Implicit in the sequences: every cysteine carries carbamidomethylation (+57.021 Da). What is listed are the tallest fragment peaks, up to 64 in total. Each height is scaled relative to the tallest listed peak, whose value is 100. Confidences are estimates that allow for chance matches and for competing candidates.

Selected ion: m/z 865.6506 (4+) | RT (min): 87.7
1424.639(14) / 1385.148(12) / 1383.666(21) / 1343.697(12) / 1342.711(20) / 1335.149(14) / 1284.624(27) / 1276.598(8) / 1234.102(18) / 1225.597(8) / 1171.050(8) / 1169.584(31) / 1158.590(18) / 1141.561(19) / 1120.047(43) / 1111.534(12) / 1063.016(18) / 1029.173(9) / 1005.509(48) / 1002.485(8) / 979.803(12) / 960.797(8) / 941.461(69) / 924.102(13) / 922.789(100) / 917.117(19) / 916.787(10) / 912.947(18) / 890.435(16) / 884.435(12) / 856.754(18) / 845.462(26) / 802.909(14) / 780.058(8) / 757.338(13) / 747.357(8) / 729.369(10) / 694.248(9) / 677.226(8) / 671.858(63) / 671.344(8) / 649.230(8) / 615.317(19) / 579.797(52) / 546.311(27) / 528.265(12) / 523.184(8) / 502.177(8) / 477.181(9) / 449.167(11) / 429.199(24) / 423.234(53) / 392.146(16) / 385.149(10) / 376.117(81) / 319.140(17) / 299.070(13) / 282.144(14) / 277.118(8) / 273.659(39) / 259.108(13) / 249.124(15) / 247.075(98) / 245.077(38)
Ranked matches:
1) MDEFGNPTTEVNDKGGYFDLAPTDLADNTRR (99%)
Elemental formula: C147H223N41O54S | Calculated monoisotopic mass: 3458.5685 Da | Precursor mass error: +1.4 ppm | Cleavages seen: 22 of 30 | Taxon: Streptococcus mutans | Observed mass: 3458.573 Da
Identified fragments: [(245.077, "internal-DE"), (247.075, "b2"), (249.124, "internal-EF-CO"), (259.108, "internal-EF-H2O"), (273.659, "y4++"), (277.118, "internal-EF"), (319.140, "internal-FGN"), (376.117, "b3"), (392.146, "internal-DEF"), (423.234, "y7++"), (429.199, "internal-PTTE"), (449.167, "internal-DEFG"), (523.184, "b4"), (528.265, "internal-PTTEV"), (546.311, "y4"), (579.797, "y10++"), (615.317, "y11++"), (671.858, "y12++"), (677.226, "b6-NH3"), (694.248, "b6"), (729.369, "y13++"), (780.058, "y21+++"), (802.909, "y14++"), (845.462, "y7"), (856.754, "y23+++"), (884.435, "y15++"), (890.435, "y24+++"), (912.947, "y16++"), (922.789, "y25+++"), (941.461, "y17++"), (960.797, "y26+++"), (979.803, "y27+++"), (1005.509, "y18++"), (1063.016, "y19++"), (1111.534, "y20-NH3++"), (1120.047, "y20++"), (1141.561, "y10-NH3"), (1158.590, "y10"), (1169.584, "y21++"), (1225.597, "y22-NH3++"), (1234.102, "y22++"), (1284.624, "y23++"), (1335.149, "y24++"), (1342.711, "y12"), (1383.666, "y25++")]

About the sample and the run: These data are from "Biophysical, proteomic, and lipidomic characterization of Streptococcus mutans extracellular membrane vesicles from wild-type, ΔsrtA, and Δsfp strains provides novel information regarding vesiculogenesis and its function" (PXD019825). Organism: Streptococcus mutans serotype C. Conditions of this sample: material: cytoplasmic membrane; medium: Terleckyj defined medium; genotype: wild type. The proteins underwent trypsin digestion. Mass spectrometer used: Q Exactive HF.